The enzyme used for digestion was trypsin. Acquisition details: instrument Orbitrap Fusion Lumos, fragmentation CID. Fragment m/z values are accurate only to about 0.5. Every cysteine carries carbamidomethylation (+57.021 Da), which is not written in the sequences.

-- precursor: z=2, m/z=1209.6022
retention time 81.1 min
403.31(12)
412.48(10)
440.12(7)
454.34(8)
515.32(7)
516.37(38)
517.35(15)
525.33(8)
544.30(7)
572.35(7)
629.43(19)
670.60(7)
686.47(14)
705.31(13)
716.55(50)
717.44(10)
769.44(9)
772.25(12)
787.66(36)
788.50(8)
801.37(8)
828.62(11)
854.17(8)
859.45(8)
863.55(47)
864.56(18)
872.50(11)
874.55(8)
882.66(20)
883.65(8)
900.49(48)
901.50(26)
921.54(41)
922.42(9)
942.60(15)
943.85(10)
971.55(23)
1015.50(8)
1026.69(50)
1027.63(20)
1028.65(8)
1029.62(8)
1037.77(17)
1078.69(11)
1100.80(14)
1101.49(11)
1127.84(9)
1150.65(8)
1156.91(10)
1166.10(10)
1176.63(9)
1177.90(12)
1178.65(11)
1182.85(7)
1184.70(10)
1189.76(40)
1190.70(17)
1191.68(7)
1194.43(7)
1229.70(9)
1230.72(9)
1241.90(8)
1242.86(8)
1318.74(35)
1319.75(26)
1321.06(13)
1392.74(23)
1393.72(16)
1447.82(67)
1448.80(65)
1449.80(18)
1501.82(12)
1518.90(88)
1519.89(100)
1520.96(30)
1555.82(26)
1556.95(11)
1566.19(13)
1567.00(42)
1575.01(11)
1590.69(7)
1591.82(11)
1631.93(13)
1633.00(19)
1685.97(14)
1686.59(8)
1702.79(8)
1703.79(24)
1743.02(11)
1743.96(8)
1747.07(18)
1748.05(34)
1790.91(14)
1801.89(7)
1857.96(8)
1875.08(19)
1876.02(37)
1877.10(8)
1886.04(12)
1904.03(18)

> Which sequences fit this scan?
VMIAEGADIAEEYYFSILLDR
Assignment confidence: high, 99%

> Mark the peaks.
403.31 -> y3 | 516.37 -> y4 | 517.35 -> y4 M+1 | 544.30 -> b5 | 629.43 -> y5 | 716.55 -> y6 | 717.44 -> y6 M+1 | 769.44 -> b8-H2O | 787.66 -> b8 | 788.50 -> b8 M+1 | 863.55 -> y7 | 864.56 -> y7 M+1 | 872.50 -> a9 | 900.49 -> b9 | 901.50 -> b9 M+1 | 971.55 -> b10 | 1026.69 -> y8 | 1027.63 -> y8 M+1 | 1189.76 -> y9 | 1190.70 -> y9 M+1 | 1229.70 -> b12 | 1318.74 -> y10 | 1319.75 -> y10 M+1 | 1392.74 -> b13 | 1393.72 -> b13 M+1 | 1447.82 -> y11 | 1448.80 -> y11 M+1 | 1501.82 -> y12-NH3 | 1518.90 -> y12 | 1519.89 -> y12 M+1 | 1555.82 -> b14 | 1556.95 -> b14 M+1 | 1631.93 -> y13 | 1702.79 -> b15 | 1747.07 -> y14 | 1857.96 -> y16-NH3 | 1875.08 -> y16

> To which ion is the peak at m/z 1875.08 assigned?
m/z 1875.08: y16, the last 16 residues (GADIAEEYYFSILLDR), charge 1+.

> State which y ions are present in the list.
y3, y4, y5, y6, y7, y8, y9, y10, y11, y12, y13, y14 and y16.

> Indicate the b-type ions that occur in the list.
b5, b8, b9, b10, b12, b13, b14 and b15.

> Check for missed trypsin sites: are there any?
Count: 0.